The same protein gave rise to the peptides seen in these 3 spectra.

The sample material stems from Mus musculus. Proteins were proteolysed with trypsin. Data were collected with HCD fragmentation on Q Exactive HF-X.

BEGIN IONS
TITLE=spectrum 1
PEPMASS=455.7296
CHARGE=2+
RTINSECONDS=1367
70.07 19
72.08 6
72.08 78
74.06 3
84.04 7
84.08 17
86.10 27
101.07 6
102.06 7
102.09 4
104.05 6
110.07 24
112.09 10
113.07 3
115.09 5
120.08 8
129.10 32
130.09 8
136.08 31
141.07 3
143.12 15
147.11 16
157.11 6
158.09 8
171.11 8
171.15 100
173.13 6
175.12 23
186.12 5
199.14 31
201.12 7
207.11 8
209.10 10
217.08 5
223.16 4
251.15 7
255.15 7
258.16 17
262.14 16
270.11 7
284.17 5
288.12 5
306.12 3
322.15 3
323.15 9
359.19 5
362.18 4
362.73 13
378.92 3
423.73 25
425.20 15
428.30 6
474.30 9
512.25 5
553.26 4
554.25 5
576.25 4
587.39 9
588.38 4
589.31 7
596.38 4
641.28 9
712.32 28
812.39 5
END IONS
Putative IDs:
#1 VVASEYDK, probability 99%
Fragment assignments:
72.08,V immonium
84.04,E-H2O immonium
84.08,K-NH3 immonium
102.06,E immonium
129.10,y1-H2O
130.09,y1-NH3
136.08,Y immonium
143.12,int VA-CO
147.11,y1
171.11,int VA
171.15,a2
199.14,b2
217.08,int SE
262.14,y2
270.11,int ASE-H2O
288.12,int ASE
425.20,y3
554.25,y4
641.28,y5
712.32,y6

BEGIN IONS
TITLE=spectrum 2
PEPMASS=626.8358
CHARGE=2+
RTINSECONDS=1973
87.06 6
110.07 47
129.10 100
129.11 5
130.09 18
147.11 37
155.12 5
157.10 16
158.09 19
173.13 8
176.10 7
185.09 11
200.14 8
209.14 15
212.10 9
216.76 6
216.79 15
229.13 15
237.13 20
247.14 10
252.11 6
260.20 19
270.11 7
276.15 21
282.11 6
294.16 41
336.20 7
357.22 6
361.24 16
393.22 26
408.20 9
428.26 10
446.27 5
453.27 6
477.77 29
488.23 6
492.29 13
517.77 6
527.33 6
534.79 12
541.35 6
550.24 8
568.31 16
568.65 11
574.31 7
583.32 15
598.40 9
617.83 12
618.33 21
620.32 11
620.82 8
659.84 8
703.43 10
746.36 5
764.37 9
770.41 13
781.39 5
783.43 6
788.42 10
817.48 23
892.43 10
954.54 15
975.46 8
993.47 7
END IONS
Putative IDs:
#1 SPNHNTLQTLK, probability 99%
Fragment assignments:
87.06,N immonium
110.07,H immonium
129.10,y1-H2O
130.09,y1-NH3
147.11,y1
157.10,a2
185.09,b2
212.10,int PN
252.11,int NH
260.20,y2
282.11,b3-NH3
361.24,y3
477.77,y8^2
488.23,b9-H2O^2
534.79,y9^2
550.24,b5
574.31,y10-H2O^2
583.32,y10^2
617.83,parent-H2O^2
618.33,parent-NH3^2
703.43,y6
746.36,b7-H2O
764.37,b7
817.48,y7
892.43,b8
954.54,y8
975.46,b9-H2O
993.47,b9

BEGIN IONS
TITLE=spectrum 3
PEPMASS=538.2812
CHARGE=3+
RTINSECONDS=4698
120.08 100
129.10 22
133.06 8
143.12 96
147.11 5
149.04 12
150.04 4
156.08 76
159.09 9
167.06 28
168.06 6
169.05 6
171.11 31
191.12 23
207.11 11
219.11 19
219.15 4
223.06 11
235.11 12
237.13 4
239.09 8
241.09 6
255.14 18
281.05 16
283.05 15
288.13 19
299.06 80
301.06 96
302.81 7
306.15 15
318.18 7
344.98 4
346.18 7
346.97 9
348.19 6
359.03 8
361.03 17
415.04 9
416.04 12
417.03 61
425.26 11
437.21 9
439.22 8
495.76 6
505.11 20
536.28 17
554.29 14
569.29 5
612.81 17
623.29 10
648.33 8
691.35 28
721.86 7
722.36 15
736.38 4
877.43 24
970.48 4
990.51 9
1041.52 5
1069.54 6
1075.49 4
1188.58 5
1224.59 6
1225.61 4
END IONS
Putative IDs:
#1 AVFASFLWHEGIVH, probability 99%
Fragment assignments:
120.08,F immonium
143.12,a2
156.08,y1
159.09,W immonium
171.11,b2
191.12,int FA-CO
207.11,int SF-CO
219.11,int FA
235.11,int SF
237.13,y2-H2O
255.14,y2
288.13,int FAS-H2O
306.15,int FAS
318.18,b3
346.18,y6^2
348.19,int SFL
425.26,y4
437.21,int HEGI
439.22,y7^2
495.76,y8^2
536.28,y5-H2O
554.29,y5
569.29,y9^2
612.81,y10^2
648.33,y11^2
691.35,y6
721.86,y12^2
877.43,y7
990.51,y8
1041.52,b9-H2O
1188.58,b10

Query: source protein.
E3 ubiquitin-protein ligase MYCBP2 (Mycbp2, Q7TPH6).